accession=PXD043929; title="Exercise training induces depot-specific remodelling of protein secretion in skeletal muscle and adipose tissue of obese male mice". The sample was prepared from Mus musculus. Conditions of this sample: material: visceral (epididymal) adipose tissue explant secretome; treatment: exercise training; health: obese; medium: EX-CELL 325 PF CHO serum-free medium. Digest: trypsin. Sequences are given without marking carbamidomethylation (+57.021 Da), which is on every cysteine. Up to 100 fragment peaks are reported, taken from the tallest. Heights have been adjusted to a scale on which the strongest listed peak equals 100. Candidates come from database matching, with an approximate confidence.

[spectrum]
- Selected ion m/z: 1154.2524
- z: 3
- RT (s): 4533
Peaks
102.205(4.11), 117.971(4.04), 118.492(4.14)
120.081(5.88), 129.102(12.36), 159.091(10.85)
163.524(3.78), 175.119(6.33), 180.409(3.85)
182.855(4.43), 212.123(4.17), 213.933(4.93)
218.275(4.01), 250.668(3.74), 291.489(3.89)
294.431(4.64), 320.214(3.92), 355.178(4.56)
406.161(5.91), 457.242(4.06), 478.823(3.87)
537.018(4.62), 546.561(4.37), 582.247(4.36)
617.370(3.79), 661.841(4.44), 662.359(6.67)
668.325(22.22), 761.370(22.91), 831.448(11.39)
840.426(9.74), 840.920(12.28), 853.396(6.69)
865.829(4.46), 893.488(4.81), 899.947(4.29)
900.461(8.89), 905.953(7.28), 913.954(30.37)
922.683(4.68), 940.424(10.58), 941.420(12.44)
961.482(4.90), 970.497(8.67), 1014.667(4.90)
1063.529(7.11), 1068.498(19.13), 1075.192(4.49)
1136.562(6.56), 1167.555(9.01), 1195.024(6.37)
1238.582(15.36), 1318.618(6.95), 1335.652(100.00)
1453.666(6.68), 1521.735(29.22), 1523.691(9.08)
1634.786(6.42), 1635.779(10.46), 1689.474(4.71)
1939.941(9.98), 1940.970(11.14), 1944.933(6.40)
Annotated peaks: 175.119: y1, 582.247: y4, 853.396: y7, 940.424: y8, 1068.498: y9, 1167.555: y10, 1238.582: y11, 1335.652: y12, 668.325: y12^2+, 1521.735: y13, 761.370: y13^2+, 1634.786: y14, 617.370: b5, 831.448: b7, 661.841: b11^2+, 840.426: b14^2+, 913.954: b15^2+, 970.497: b16^2+, 1063.529: b17^2+, 1318.618: y12-NH3, 900.461: b8-H2O, 961.482: b16-H2O^2+, 120.081: F immonium, 159.091: W immonium, 840.920: b14^2+ 13C, 941.420: y8 13C, 1635.779: y14 13C
Candidate peptides:
- KVFIEDVSKEFVEEFIWPAVQSSALYEDR (prob. 99%)
Calculated monoisotopic mass: 3459.7238 Da | Precursor mass error: +3.3 ppm | Cleavages seen: 14 of 28 | Taxon: Mus musculus | Residues whose order the peaks leave open: K1-E5, D6-V7, S8-F11, V12-E14, S23-L25, Y26-D28